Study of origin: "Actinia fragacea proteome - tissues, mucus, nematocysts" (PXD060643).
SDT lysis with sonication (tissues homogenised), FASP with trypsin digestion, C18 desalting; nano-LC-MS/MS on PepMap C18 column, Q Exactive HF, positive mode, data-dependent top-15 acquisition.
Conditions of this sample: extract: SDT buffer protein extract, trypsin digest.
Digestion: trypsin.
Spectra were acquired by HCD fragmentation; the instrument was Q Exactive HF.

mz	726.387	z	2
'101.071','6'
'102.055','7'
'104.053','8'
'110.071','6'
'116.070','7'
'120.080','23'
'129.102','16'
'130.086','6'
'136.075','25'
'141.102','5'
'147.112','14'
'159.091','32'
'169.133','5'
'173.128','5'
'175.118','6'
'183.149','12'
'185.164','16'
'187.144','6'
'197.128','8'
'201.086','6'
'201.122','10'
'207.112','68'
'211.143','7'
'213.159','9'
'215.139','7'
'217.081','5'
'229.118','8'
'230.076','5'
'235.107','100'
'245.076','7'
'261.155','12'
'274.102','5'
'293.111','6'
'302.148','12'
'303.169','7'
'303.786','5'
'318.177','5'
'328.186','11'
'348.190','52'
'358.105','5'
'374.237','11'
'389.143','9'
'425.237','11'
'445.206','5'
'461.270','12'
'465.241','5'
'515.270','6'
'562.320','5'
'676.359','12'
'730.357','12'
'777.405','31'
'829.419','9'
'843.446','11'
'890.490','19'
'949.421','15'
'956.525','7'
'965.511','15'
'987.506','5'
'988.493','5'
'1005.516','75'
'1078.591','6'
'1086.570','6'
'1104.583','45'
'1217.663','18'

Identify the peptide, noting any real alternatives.
1. SFLVDLTNTSLNK, 99%

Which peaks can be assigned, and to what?
* 147.11 = y1
* 261.16 = y2
* 374.24 = y3
* 461.27 = y4
* 562.32 = y5
* 676.36 = y6
* 777.41 = y7
* 890.49 = y8
* 1005.52 = y9
* 1104.58 = y10
* 1217.66 = y11
* 235.11 = b2
* 348.19 = b3
* 129.10 = y1-H2O
* 130.09 = y1-NH3
* 987.51 = y9-H2O
* 988.49 = y9-NH3
* 1086.57 = y10-H2O
* 207.11 = a2
* 173.13 = internal SL-CO
* 185.16 = internal LV-CO
* 187.14 = internal LT-CO
* 197.13 = internal LT-H2O
* 201.12 = internal SL
* 213.16 = internal LV
* 215.14 = internal LT
* 229.12 = internal DL
* 328.19 = internal LVD
* 120.08 = Imm-F

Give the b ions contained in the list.
b2 and b3.

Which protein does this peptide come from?
Uncharacterized protein LOC116287428 (LOC116287428, A0A6P8HBB2, Actinia tenebrosa), residues 347 to 359.

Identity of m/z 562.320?
The annotation at m/z 562.320 is y5, which stands for the last 5 residues (TSLNK), charge 1+.